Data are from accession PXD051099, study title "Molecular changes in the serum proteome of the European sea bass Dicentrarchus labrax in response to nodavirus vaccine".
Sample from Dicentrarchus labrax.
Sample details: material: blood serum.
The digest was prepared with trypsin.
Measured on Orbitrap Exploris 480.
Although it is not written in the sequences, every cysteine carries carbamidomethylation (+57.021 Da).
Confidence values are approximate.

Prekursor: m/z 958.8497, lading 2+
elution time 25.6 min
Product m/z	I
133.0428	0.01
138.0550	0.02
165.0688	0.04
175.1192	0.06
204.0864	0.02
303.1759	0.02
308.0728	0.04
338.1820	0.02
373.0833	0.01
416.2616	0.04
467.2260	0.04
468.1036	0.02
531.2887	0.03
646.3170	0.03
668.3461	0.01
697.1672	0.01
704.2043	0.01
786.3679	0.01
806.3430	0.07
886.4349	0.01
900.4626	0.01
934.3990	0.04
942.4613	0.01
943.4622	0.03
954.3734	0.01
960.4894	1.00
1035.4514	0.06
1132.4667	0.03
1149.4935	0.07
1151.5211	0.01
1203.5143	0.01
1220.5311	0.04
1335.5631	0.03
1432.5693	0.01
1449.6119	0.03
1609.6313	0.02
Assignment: M[+15.9949]CCNDANTQCDDLQR [99%]
Modifications: oxidation on M1
Molecular formula: C69H113N25O31S4
Precursor mass error: -3.6 ppm
Backbone bonds with an ion: 13 of 14
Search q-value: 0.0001
Source protein: B30.2/SPRY domain-containing protein (si:ch211-14a17.10, A0A8P4GA14)
Protein positions: 1307-1321
Species: Dicentrarchus labrax
Stretches of unproven order: M1-C2
What each peak is: imm(C(cam)) (133.04); y1 (175.12); y2 (303.18); b2 (308.07); y3 (416.26); b3 (468.10); y4 (531.29); y5 (646.32); b5 (697.17); y6 (806.34); y7 (934.40); y8 (1035.45); y9-NH3 (1132.47); y9 (1149.49); y10-NH3 (1203.51); y10 (1220.53); y11 (1335.56); y12-NH3 (1432.57); y12 (1449.61); y13 (1609.63)